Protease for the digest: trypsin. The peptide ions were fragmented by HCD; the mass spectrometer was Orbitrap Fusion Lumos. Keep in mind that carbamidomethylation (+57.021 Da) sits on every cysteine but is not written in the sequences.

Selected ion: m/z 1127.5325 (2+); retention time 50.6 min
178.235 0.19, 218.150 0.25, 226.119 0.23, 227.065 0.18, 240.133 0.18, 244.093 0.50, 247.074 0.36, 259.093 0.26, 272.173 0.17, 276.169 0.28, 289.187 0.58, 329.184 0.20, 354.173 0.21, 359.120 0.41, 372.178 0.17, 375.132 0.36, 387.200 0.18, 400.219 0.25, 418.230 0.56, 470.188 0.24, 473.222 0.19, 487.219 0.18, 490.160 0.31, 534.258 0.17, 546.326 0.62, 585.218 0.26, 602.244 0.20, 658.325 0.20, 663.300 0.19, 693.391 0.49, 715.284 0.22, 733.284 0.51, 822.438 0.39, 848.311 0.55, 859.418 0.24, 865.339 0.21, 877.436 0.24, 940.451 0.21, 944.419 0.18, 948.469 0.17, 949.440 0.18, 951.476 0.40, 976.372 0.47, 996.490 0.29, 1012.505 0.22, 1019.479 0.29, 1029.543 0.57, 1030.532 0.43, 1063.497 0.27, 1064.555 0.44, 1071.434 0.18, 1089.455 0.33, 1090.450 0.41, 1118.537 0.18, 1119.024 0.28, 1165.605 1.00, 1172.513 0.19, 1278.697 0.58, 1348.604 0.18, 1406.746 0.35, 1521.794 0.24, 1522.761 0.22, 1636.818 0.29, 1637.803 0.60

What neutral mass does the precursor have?
Take the m/z, subtract 1.00728, multiply what remains by 2, and you get 2253.050 Da.

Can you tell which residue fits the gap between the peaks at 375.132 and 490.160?
Subtraction gives 115.028, which matches the residue mass of aspartate (D) (115.027).

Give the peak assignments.
218.150	y2 +AK
289.187	y3 +A
418.230	y4 +E
546.326	y5 +K
693.391	y6 +F
822.438	y7 +E
951.476	y8 +E
1064.555	y9 +L
1165.605	y10 +T
1278.697	y11 +I
1406.746	y12 +Q
1521.794	y13 +D
1636.818	y14 +D
940.451	y16 2+ +DK
247.074	b2 +MD
375.132	b3 +Q
490.160	b4 +D
733.284	b6 +KD
848.311	b7 +D
976.372	b8 +Q
1089.455	b9 +I
400.219	y4-H2O
715.284	b6-H2O
1071.434	b9-H2O
1118.537	parent-H2O 2+
1119.024	parent-NH3 2+
244.093	DQ internal
259.093	EE internal
276.169	FK internal
329.184	KEA internal
359.120	DQD internal
372.178	LEE internal
473.222	TLEE internal
487.219	DQDK internal
534.258	EEFK internal
1090.450	b9 13C

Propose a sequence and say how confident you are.
1. MDQDKDDQITLEEFKEAAK (confidence 99%)

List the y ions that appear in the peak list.
y2, y3, y4, y5, y6, y7, y8, y9, y10, y11, y12, y13, y14 and y16.

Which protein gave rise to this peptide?
Hippocalcin-like protein 4 (Hpcal4, Q8BGZ1), residues 158 to 176.

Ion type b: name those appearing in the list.
b2, b3, b4, b6, b7, b8 and b9.